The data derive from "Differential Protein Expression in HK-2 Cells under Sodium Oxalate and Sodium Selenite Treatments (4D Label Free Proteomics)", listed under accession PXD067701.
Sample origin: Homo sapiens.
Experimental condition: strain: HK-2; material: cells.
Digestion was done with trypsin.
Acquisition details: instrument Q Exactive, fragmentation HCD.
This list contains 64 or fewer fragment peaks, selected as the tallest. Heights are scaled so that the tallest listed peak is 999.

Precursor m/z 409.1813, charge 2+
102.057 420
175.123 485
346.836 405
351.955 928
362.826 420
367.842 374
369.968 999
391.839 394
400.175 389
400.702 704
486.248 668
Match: DSESHSR [60%]
Assigned peaks: 486.25 = y4, 400.18 = p-18^2